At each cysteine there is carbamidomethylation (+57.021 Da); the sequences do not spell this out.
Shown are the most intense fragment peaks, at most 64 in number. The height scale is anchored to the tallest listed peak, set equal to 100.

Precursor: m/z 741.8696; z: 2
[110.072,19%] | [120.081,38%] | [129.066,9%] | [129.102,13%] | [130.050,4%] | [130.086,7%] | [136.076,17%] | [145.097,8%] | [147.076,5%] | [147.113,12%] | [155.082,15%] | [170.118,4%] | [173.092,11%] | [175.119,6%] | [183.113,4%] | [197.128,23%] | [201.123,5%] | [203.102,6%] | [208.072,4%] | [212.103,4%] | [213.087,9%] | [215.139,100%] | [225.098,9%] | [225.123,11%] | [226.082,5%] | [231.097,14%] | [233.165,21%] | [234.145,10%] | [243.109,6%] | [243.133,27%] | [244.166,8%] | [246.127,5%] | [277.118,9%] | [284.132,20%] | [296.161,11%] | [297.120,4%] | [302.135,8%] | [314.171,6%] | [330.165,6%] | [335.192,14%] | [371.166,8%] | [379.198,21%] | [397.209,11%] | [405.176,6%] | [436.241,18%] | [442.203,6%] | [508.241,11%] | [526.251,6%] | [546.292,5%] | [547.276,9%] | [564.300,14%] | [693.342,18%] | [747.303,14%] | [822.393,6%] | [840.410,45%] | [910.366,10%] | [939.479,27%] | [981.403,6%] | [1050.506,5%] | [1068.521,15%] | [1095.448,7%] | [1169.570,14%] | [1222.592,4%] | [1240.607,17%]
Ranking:
1) EIATEVFEQTTSK, 99%
PTMs: none; Formula: C64H103N15O25; Theoretical neutral mass: 1481.7250 Da; Bond coverage: 11 of 12; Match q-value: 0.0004; Measured neutral mass: 1481.725 Da
Ions assigned:
Imm-F: 120.081
y1-H2O: 129.102
y1-NH3: 130.086
AT-CO internal: 145.097
y1: 147.113
AT-H2O internal: 155.082
AT internal: 173.092
TT internal: 203.102
TE-H2O internal: 213.087
a2: 215.139
b2-H2O: 225.123
TE internal: 231.097
y2: 234.145
b2: 243.133
FE internal: 277.118
b3-H2O: 296.161
ATE internal: 302.135
b3: 314.171
TEV internal: 330.165
y3: 335.192
b4-H2O: 397.209
FEQ internal: 405.176
y4: 436.241
b5-H2O: 526.251
y5-H2O: 546.292
y5-NH3: 547.276
y5: 564.300
y6: 693.342
y7-H2O: 822.393
y7: 840.410
y8: 939.479
y9-H2O: 1050.506
y9: 1068.521
y10: 1169.570
y11-H2O: 1222.592
y11: 1240.607

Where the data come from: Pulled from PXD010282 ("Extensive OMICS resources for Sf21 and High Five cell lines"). Organisms in this study: Spodoptera frugiperda and Trichoplusia ni. Experimental condition: strain: Sf21; material: cells; extract: tryptic peptides, high pH reversed-phase prefractionated; method: MaxQuant Andromeda peak list, HCD FTMS. Proteins were digested with trypsin. Multiply charged fragments may be listed at their singly charged m/z, since the data were charge-deconvoluted.